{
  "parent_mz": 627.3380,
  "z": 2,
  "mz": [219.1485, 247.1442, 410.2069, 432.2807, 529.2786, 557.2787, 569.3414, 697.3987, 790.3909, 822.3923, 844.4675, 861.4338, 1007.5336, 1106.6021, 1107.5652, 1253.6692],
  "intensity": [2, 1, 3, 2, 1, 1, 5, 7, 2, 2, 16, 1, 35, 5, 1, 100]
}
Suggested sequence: FVYFQHK[hydroxyisobutyryl]AK
Confidence: fairly confident, 90%
Calculated monoisotopic mass: 1252.6604 Da | Precursor mass error: +0.8 ppm | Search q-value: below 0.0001 | Protein: F-box only protein 50 (Nccrp1, G3X9C2) | Protein positions: 234-242 | Organism: Mus musculus | Order not shown by the fragments: K7-A8
Ion assignments: 219.15 (a2); 247.14 (b2); 410.21 (b3); 432.28 (y3); 529.28 (a4); 557.28 (b4); 569.34 (y4); 697.40 (y5); 822.39 (b6); 844.47 (y6); 1007.53 (y7); 1106.60 (y8); 1107.57 (b8); 1253.67 (precursor)

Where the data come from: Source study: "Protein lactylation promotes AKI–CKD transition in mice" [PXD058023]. Organism(s): Mus musculus. The sample: material: kidney. Protease: trypsin. The data come from timsTOF Pro. Fragment peaks have been charge-reduced to 1+ wherever their charge could be determined.